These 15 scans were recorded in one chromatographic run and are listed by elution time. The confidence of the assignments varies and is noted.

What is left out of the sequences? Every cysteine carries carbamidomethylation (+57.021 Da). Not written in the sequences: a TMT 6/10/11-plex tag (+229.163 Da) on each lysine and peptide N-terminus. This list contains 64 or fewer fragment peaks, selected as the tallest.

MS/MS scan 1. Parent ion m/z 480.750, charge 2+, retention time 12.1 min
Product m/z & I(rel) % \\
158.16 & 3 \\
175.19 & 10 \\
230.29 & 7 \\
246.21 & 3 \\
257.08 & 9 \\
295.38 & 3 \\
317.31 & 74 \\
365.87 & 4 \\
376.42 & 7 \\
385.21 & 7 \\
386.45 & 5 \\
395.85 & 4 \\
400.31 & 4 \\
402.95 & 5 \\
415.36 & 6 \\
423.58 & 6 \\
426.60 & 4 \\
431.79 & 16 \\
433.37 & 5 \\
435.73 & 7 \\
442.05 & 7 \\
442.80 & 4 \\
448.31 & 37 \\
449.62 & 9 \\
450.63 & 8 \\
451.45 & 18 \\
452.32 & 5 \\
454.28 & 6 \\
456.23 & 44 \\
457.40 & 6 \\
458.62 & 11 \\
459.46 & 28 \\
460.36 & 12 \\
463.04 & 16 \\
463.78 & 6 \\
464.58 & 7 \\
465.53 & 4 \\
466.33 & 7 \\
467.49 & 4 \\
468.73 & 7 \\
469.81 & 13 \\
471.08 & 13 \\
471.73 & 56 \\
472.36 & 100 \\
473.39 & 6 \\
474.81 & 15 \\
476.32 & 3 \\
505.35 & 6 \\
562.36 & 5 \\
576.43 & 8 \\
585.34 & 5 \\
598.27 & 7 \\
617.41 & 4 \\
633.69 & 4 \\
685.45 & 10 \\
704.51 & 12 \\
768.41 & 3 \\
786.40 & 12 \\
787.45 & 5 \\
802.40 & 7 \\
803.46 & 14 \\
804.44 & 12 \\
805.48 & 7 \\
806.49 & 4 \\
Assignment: no confident match
Measured neutral mass: 959.485 Da

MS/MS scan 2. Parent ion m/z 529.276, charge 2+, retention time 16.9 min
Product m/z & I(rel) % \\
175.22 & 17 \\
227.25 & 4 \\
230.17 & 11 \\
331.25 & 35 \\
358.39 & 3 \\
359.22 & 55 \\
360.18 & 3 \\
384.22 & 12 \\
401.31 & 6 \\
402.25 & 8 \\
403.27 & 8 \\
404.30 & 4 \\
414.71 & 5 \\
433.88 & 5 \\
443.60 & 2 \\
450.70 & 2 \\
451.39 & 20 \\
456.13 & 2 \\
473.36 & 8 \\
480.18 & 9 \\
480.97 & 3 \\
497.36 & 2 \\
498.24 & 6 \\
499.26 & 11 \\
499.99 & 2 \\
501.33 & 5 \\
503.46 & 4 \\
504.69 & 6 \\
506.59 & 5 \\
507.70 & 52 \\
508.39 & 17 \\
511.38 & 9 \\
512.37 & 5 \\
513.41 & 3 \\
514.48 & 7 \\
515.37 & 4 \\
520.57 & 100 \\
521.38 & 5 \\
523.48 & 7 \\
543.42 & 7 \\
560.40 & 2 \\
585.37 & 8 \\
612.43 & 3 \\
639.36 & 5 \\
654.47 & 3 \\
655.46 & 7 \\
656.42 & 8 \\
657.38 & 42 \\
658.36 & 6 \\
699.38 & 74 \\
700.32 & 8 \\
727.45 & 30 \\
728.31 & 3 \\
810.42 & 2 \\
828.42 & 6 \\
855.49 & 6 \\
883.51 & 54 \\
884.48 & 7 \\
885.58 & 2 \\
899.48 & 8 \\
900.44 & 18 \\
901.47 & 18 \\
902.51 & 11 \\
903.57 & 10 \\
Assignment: unknown
Measured neutral mass: 1056.537 Da

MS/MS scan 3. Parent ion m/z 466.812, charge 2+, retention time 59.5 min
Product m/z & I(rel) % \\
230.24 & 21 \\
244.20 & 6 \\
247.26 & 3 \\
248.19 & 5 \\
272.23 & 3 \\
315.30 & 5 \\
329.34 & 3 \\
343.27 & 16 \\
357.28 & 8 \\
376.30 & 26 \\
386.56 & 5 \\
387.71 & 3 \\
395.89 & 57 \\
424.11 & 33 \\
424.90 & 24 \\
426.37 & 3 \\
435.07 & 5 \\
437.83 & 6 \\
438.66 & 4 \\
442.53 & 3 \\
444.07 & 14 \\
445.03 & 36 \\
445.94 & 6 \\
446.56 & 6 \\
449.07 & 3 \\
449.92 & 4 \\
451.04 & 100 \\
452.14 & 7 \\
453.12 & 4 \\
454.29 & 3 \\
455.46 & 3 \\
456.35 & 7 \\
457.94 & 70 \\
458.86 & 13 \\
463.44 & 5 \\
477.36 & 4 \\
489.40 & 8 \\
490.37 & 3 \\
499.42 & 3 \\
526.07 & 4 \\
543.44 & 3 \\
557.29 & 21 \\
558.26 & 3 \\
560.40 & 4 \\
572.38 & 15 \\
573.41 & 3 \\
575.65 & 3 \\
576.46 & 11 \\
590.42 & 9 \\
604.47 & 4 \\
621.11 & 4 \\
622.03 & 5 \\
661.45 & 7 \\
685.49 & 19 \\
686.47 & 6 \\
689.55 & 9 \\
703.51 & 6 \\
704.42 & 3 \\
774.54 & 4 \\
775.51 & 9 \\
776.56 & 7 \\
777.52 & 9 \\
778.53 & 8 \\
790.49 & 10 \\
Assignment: none found
Measured neutral mass: 931.609 Da

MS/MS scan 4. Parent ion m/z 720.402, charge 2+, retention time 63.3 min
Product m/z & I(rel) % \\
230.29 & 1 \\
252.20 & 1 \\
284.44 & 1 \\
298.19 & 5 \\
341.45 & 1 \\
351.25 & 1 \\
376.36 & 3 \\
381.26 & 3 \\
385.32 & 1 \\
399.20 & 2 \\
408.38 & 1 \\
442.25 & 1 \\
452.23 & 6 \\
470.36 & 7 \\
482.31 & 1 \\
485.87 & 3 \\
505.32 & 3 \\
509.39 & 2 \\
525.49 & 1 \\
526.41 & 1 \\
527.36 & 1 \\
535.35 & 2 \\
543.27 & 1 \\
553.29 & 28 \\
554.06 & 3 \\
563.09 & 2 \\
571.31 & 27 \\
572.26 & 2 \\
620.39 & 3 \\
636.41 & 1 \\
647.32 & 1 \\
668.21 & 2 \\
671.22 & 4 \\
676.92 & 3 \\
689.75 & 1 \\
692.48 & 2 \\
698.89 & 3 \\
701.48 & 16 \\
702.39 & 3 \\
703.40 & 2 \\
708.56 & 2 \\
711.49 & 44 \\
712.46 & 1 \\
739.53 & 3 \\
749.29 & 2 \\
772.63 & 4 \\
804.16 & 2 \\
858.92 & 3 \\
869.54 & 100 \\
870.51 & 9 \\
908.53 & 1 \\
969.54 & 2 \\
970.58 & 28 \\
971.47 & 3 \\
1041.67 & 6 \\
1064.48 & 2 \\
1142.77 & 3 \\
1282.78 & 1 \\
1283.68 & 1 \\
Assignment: LVM[Oxidation]NTMEK (confidence 0.45)
Measured neutral mass: 1438.789 Da
Explained peaks:
376.36 y1
505.32 y2
1064.48 b7
571.31 b3-18
711.49 precursor-18^2+
572.26 b3-18 13C

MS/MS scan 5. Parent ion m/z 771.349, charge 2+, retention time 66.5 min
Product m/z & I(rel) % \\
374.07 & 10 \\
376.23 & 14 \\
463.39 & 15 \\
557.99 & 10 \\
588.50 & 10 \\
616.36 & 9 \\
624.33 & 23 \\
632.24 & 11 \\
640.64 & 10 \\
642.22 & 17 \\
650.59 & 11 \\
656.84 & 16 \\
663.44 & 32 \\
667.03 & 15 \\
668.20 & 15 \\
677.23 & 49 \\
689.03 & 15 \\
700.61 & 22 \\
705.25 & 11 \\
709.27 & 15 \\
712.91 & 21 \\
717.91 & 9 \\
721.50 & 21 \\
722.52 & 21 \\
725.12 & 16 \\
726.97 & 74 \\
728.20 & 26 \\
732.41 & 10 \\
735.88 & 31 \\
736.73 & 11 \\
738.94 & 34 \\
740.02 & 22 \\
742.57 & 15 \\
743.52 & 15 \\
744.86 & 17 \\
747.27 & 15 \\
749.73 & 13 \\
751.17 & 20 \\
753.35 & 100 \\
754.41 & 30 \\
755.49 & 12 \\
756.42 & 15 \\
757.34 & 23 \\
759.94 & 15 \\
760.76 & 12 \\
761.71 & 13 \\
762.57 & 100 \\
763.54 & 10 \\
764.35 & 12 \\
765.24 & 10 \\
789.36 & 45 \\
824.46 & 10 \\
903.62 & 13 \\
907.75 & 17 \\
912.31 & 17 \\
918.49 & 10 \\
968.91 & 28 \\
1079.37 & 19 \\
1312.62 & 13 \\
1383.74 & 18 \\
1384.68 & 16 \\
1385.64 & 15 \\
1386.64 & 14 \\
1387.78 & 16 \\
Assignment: no reliable match
Measured neutral mass: 1540.683 Da

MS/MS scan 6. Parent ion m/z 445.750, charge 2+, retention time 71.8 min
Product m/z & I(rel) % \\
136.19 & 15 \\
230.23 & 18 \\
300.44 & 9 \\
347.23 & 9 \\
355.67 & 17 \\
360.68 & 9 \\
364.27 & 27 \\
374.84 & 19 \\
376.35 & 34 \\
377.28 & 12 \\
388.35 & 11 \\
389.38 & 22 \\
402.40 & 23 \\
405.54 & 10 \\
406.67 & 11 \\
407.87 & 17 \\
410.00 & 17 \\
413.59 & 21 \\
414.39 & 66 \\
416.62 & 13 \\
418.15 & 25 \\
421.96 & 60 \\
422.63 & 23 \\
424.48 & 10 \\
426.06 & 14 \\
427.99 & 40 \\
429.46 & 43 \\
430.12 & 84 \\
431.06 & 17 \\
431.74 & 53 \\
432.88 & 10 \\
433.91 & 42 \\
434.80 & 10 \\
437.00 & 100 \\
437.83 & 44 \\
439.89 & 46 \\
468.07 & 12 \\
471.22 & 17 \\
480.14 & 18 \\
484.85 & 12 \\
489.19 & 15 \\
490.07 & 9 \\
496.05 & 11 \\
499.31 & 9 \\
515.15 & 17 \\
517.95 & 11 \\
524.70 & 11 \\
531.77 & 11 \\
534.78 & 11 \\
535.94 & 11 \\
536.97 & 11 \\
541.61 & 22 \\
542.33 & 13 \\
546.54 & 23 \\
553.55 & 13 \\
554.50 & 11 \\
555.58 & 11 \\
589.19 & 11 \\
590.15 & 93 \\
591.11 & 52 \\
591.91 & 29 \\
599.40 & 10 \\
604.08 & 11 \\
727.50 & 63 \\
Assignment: unknown
Measured neutral mass: 889.485 Da

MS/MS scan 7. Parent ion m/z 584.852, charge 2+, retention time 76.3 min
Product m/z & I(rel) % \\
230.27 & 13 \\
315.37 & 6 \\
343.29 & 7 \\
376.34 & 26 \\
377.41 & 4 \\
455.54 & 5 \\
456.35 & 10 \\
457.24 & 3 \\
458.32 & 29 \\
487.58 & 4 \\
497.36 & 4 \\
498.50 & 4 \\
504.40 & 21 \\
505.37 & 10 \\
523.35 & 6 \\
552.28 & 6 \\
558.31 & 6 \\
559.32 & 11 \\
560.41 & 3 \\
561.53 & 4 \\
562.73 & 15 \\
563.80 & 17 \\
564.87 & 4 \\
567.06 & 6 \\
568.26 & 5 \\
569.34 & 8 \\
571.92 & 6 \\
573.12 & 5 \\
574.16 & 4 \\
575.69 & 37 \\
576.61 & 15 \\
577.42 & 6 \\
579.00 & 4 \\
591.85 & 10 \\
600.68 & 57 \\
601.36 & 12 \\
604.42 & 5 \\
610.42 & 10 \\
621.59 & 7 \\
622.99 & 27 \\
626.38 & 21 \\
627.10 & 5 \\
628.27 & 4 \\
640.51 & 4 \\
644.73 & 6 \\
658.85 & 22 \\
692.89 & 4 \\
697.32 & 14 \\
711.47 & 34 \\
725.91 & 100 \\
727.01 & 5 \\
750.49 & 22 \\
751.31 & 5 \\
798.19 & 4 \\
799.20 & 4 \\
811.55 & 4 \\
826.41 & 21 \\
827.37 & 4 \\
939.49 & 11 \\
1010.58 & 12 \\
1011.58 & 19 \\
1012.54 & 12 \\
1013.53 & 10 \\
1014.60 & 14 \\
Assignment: not identified
Measured neutral mass: 1167.689 Da

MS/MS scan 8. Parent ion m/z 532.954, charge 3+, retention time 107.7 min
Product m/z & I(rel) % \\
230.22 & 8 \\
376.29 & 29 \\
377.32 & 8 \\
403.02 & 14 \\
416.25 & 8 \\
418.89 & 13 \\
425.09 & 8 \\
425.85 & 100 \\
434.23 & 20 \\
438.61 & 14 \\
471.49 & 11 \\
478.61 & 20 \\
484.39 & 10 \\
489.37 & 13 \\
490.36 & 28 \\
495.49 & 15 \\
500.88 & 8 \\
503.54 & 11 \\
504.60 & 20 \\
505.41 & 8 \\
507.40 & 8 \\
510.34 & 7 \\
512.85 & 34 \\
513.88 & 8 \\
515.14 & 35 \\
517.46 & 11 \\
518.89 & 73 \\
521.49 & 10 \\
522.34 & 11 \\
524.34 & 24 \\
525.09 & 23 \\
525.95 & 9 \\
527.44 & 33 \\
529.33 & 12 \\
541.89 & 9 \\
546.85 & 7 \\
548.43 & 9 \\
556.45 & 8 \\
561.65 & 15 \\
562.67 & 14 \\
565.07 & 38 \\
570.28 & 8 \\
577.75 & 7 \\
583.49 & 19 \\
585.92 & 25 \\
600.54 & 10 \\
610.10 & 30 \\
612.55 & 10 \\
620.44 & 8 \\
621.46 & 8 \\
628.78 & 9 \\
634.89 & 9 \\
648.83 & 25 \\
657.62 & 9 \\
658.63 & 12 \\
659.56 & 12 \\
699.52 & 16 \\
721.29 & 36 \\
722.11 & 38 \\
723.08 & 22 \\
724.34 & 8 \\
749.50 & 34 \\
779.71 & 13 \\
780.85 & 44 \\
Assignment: not identified
Measured neutral mass: 1595.840 Da

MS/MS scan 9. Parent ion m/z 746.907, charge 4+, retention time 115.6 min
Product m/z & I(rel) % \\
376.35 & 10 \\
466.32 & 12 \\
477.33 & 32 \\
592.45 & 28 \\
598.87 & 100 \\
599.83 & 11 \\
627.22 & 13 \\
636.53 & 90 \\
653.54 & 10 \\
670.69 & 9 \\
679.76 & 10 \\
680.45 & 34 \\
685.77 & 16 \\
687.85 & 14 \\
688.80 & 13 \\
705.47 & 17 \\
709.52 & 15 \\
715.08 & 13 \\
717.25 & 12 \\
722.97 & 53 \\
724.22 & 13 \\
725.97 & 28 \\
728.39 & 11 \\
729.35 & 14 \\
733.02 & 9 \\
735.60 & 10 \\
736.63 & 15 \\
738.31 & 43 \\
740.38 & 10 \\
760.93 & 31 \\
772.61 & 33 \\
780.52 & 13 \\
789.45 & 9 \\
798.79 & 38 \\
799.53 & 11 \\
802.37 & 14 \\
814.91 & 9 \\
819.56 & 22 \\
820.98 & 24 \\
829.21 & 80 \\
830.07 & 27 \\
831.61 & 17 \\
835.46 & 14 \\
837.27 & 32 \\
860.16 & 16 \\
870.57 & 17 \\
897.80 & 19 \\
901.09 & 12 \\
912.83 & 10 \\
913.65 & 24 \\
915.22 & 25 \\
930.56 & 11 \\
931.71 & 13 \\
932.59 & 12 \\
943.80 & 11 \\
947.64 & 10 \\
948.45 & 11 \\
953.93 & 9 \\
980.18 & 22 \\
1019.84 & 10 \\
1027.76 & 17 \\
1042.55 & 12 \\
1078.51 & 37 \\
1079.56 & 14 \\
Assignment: KESQPEMSPALHLMQNLDTK (confidence 0.99)
Explained intensity: 54% | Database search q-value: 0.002 | Measured neutral mass: 2983.599 Da
Explained peaks:
376.35 y1
477.33 y2
592.45 y3
705.47 y4
819.56 y5
947.64 y6
1078.51 y7
1027.76 y16^2+
931.71 b4
466.32 b4^2+
772.61 b10^2+
829.21 b11^2+
897.80 b12^2+
598.87 b12^3+
636.53 b13^3+
1019.84 b14^2+
680.45 b14^3+
722.97 b15^3+
760.93 b16^3+
798.79 b17^3+
930.56 y6-17
913.65 b4-18
1079.56 y7 13C

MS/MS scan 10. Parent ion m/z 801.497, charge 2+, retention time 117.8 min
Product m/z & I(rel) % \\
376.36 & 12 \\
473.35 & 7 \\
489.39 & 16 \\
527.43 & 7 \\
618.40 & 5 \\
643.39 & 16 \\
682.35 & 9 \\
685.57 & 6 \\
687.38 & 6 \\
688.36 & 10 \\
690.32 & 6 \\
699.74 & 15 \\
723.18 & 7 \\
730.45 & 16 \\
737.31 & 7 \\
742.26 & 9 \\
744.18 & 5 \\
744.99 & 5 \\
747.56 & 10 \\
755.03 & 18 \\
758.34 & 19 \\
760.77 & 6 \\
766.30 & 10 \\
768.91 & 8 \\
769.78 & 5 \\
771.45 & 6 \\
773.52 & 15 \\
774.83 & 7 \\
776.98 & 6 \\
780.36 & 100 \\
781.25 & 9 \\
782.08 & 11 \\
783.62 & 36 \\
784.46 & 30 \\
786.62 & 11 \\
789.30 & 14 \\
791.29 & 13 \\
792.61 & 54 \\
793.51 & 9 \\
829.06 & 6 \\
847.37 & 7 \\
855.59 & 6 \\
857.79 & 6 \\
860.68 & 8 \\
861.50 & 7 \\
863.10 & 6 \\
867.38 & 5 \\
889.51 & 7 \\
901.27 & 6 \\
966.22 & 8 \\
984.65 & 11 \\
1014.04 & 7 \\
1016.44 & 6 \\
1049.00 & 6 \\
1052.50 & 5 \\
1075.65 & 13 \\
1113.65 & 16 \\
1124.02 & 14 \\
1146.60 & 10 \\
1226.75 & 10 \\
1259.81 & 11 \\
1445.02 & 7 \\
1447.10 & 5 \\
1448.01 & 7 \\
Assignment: LLASQLEEIK (confidence 0.95)
Explained intensity: 27% | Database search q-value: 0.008 | Measured neutral mass: 1600.979 Da
Explained peaks:
376.36 y1
489.39 y2
618.40 y3
747.56 y4
860.68 y5
1075.65 y7
1146.60 y8
1259.81 y9
527.43 b3
855.59 b6
984.65 b7
1113.65 b8
1226.75 b9
730.45 y4-17
792.61 precursor-18^2+

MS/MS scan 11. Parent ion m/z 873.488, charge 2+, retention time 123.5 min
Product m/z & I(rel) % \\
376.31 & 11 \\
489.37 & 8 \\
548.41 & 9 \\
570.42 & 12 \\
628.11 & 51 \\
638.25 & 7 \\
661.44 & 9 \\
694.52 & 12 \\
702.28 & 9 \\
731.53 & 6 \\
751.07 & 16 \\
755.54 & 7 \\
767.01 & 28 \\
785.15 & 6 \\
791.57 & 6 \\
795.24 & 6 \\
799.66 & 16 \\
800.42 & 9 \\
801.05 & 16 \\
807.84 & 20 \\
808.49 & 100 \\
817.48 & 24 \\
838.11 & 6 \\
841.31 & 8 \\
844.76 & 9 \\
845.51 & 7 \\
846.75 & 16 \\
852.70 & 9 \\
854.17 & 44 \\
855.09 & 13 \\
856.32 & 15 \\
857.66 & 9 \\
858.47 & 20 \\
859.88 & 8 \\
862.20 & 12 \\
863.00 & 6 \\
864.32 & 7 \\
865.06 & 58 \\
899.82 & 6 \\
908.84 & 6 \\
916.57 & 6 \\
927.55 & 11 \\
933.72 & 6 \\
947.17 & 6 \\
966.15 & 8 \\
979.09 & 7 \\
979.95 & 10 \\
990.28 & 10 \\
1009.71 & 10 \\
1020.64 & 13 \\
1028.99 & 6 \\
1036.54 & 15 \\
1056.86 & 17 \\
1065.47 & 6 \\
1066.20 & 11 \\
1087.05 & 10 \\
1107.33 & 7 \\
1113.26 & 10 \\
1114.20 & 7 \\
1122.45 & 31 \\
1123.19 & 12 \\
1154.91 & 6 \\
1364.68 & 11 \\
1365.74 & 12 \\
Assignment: none found
Measured neutral mass: 1744.961 Da

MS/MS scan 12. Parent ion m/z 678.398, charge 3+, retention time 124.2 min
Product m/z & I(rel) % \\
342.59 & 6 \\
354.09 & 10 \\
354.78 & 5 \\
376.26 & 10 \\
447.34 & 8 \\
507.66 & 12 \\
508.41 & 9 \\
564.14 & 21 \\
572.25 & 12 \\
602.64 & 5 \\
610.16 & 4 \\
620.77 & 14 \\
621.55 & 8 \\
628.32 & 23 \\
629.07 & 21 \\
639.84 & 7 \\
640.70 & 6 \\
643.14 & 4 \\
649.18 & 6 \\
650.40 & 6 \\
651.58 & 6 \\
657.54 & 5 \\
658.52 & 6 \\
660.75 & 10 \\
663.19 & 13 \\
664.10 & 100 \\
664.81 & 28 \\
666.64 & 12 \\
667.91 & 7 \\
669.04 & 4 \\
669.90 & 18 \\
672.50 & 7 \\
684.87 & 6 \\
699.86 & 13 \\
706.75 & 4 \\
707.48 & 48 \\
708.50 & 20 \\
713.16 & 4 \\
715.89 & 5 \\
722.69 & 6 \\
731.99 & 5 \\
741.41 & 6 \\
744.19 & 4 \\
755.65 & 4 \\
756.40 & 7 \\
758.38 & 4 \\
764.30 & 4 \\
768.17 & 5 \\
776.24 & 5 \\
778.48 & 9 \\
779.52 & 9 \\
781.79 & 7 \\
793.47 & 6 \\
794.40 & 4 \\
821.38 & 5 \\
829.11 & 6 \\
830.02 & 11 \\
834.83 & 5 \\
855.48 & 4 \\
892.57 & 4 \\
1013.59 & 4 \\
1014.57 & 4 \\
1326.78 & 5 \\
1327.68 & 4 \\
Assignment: LHVTALDYLAPYAK (confidence 0.70)
Measured neutral mass: 2032.172 Da
Explained peaks:
376.26 y1
447.34 y2
707.48 y4
354.09 y4^2+
778.48 y5
572.25 b8^2+
628.32 b9^2+
1326.78 b10
664.10 b10^2+
708.50 y4 13C
1327.68 b10 13C

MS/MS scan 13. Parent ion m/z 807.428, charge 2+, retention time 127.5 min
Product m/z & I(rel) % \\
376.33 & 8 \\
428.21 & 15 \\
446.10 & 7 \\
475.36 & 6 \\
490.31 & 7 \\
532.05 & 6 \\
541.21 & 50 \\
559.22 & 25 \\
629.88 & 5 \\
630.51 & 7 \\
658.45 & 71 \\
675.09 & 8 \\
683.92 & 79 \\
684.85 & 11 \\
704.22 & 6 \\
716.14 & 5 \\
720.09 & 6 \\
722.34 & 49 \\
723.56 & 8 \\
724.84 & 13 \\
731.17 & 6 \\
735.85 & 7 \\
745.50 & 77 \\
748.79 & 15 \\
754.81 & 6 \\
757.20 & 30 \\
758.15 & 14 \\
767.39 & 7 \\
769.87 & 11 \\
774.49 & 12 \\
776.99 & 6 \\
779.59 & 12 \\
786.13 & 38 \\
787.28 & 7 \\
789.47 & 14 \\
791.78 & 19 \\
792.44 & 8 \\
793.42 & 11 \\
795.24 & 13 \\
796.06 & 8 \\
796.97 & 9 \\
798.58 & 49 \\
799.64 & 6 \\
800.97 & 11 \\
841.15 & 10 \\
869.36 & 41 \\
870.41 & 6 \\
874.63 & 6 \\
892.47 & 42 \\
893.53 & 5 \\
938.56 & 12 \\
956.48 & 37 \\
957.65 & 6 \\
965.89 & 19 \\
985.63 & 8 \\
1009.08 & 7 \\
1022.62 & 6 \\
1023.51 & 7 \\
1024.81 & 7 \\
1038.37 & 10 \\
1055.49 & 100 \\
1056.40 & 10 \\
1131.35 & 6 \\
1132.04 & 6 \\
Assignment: no confident match
Measured neutral mass: 1612.841 Da

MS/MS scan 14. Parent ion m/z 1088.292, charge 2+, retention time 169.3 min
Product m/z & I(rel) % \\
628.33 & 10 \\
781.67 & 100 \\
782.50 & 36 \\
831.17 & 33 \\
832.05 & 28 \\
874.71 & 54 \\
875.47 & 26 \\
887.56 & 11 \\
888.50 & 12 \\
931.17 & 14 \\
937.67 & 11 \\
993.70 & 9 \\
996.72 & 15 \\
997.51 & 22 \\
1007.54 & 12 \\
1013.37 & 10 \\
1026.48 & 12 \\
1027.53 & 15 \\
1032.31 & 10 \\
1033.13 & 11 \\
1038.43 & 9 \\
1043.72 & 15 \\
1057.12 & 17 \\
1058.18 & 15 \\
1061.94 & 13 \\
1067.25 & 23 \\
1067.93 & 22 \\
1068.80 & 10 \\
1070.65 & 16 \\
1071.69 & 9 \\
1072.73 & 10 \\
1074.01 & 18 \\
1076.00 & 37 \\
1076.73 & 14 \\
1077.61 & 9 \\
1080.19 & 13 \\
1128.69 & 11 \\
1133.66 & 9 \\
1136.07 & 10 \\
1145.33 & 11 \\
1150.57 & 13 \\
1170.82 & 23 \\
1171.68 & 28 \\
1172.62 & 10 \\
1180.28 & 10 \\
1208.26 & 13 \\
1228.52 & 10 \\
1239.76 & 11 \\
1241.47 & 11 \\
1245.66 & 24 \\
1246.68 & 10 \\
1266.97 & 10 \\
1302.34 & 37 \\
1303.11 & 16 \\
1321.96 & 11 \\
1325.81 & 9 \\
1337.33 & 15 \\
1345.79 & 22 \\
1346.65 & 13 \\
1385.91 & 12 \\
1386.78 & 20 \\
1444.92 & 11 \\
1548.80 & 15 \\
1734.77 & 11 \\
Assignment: unknown
Measured neutral mass: 2174.569 Da

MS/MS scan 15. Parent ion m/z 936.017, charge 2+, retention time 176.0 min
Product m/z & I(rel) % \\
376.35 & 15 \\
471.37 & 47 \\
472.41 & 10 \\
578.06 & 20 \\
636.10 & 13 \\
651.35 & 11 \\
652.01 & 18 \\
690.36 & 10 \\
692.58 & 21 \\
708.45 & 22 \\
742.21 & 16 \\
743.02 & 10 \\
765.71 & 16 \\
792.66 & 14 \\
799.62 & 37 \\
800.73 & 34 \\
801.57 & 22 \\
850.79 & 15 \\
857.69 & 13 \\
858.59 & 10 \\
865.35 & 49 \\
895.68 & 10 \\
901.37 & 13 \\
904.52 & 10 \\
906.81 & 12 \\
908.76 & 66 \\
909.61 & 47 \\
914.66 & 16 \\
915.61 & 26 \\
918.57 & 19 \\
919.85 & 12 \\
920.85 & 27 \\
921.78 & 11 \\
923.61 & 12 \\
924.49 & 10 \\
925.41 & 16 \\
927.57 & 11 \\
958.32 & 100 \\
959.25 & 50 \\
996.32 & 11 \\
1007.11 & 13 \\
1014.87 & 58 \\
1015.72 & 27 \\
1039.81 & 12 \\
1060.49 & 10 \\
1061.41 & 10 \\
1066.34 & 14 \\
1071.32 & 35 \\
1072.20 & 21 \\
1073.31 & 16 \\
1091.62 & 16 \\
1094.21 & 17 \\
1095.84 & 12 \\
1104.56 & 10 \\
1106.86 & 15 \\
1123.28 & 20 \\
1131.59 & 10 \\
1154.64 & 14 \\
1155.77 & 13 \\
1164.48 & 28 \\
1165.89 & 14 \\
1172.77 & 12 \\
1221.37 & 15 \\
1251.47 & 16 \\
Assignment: no peptide assigned
Measured neutral mass: 1870.019 Da

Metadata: Sample: Homo sapiens. Protein cleavage by trypsin. Spectra were recorded on Orbitrap Fusion Lumos using CID fragmentation. Expect fragment mass errors of up to 0.5 m/z.